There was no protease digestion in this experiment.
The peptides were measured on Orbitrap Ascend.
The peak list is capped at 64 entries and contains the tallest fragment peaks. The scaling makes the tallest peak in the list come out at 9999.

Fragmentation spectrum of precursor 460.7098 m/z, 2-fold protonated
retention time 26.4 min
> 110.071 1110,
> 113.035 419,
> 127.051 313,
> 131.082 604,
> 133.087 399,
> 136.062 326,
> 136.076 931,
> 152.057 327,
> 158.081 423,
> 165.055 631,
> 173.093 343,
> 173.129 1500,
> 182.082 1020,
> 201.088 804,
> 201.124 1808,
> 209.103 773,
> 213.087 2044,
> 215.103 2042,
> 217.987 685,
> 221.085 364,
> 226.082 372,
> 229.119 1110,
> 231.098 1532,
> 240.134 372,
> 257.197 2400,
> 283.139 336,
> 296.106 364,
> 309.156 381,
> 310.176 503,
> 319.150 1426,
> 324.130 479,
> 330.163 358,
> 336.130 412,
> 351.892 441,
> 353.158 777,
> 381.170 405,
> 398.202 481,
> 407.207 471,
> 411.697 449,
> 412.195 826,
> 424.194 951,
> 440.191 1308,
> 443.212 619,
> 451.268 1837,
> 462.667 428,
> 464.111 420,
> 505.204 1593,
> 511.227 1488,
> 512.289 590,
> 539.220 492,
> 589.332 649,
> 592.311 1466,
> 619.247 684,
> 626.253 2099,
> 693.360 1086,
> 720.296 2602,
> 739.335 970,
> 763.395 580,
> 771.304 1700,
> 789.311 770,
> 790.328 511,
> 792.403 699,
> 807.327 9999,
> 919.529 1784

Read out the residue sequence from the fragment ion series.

A neutral mass of 919.405 Da follows from the precursor at m/z 460.7098 with charge 2+.

y ladder from the C-terminus, baseline water + proton = 19.018:
y1 182.082: +163.064 = Y
y(n) 505.204: +323.122 = a gap (could be H + W, in either order)
y(n) 619.247: +114.043 = N
y(n) 720.296: +101.049 = T
y(n) 807.327: +87.031 = S
Spacing between the final y ion and MH+: 113.09 = L/I

From the N-terminus, the b series, with one proton (1.007) as its origin:
b2 201.124: +200.117 = a gap (could be L/I + S, or T + V, in either order)
b(n) 739.335: +538.211 = a gap, left open
Between the last b ion and the whole peptide (MH+ - H2O): 163.07 = Y

Partial sequence: LSTN{323.122}Y. L = Leu or Ile.

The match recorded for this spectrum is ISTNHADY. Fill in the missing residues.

HAD accounts for the 323.122 gap (calc. 323.123).
Total: 919.404 Da calculated, 919.405 Da from the precursor.

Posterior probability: 0.99
Marked peaks: 110.071 imm. H; 136.076 imm. Y; 173.129 a2; 182.082 y1; 201.124 b2; 324.130 HAD internal; 353.158 TNH internal; 398.202 b4-H2O; 424.194 TNHA internal; 440.191 STNH internal; 505.204 y4; 619.247 y5; 720.296 y6; 739.335 b7; 789.311 y7-H2O; 807.327 y7